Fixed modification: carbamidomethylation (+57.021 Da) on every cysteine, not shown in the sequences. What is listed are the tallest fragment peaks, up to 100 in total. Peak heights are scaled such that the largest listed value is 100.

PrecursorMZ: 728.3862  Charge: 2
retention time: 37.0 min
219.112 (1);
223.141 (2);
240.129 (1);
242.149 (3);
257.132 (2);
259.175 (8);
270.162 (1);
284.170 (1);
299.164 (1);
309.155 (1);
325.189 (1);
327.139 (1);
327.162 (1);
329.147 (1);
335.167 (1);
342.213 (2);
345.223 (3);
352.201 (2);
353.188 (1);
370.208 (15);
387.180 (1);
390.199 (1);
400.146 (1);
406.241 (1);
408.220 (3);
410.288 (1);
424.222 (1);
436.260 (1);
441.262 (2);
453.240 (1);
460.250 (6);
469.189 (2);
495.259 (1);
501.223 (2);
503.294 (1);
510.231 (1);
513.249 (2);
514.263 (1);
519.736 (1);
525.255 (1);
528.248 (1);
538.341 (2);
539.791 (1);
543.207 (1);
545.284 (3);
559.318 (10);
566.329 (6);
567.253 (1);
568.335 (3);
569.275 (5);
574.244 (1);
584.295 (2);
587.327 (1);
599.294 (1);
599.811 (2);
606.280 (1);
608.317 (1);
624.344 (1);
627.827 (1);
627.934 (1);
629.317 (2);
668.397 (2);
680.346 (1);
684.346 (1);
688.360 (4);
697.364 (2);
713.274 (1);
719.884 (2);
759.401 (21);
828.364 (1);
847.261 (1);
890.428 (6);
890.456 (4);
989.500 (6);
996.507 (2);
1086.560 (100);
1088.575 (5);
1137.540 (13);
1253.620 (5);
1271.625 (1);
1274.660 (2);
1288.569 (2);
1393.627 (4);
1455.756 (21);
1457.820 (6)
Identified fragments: 345.223: y3 +AVR; 460.250: y4 +D; 559.318: y5 +V; 688.360: y6 +E; 759.401: y7 +A; 890.428: y8 +M; 989.500: y9 +V; 495.259: y9++; 1086.560: y10 +P; 1271.625: y12 +GQ; 242.149: b3 +ALG; 370.208: b4 +Q; 566.329: b6 +PV; 697.364: b7 +M; 996.507: b10 +AEV; 599.294: y11-NH3++; 1253.620: y12-H2O; 684.346: y13-NH3++; 352.201: b4-H2O; 353.188: b4-NH3; 680.346: b7-NH3; 342.213: a4; 719.884: prec-NH3++; 1455.756: prec; 528.248: int PVMAE
What it could be:
1. ALGQPVMAEVDAVR 99%
Calculated monoisotopic mass: 1454.7551 Da
Matched intensity: 64%
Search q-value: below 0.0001
Protein's organism: Caulobacter vibrioides
Order not shown by the fragments: A1-L2, A12-R14

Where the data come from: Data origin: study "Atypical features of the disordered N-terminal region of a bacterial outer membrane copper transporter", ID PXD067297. Species: Caulobacter vibrioides NA1000. The sample: strain: NA1000; medium: PYE. Cleavage enzyme: trypsin. Instrument used: timsTOF Pro.